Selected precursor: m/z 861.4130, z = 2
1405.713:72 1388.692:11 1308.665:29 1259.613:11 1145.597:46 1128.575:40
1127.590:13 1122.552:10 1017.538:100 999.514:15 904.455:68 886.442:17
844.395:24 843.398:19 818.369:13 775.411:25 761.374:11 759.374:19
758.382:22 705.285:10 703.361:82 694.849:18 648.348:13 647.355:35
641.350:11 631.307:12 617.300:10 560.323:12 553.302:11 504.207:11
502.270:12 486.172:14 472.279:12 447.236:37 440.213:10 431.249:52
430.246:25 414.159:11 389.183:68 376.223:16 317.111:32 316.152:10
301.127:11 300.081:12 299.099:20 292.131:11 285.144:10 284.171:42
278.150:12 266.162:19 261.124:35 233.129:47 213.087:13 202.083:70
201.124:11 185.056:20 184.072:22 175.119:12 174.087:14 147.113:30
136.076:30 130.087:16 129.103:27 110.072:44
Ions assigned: 147.113 (y1), 284.171 (y2), 447.236 (y3), 560.323 (y4), 647.355 (y5), 775.411 (y6), 904.455 (y7), 1017.538 (y8), 1145.597 (y9), 1308.665 (y10), 1405.713 (y11), 703.361 (y11^2), 202.083 (b2), 317.111 (b3), 414.159 (b4), 705.285 (b6), 818.369 (b7), 129.103 (y1-18), 130.087 (y1-17), 266.162 (y2-18), 758.382 (y6-17), 886.442 (y7-18), 1127.590 (y9-18), 1128.575 (y9-17), 1388.692 (y11-17), 694.849 (y11-17^2), 184.072 (b2-18), 185.056 (b2-17), 299.099 (b3-18), 300.081 (b3-17), 174.087 (a2), 201.124 (internal-SL), 213.087 (internal-DP), 233.129 (internal-PY-28), 261.124 (internal-PY), 292.131 (internal-YQ), 389.183 (internal-PYQ), 502.270 (internal-PYQL), 504.207 (internal-DPYQ), 631.307 (internal-PYQLE), 110.072 (imm. H), 136.076 (imm. Y)
Putative peptide: NSDPYQLEQSLYHK, probability 99%
Molecular formula: C76H112N20O26
Mass error: +3.4 ppm
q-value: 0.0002
Source protein: Aromatic/aminoadipate aminotransferase 1 (ARO8, P53090)
Position in protein: 417-430
Species: Saccharomyces cerevisiae
Measured neutral mass: 1720.811 Da
Termini: one end was not made by the enzyme

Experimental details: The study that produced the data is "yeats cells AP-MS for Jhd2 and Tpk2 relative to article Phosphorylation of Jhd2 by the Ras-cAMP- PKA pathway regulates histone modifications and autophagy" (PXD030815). Source species: Saccharomyces cerevisiae. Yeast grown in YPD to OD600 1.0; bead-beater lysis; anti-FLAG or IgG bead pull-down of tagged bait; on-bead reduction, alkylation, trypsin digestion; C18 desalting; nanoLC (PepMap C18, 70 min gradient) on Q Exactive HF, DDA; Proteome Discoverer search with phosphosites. Sample conditions: material: affinity-purified protein complexes from cell lysate; medium: YPD rich medium; time: grown to OD600 1.0; extract: anti-FLAG or IgG bead affinity purification, on-bead trypsin digest. Enzymatic digestion was performed using trypsin. Acquired on Q Exactive HF with HCD.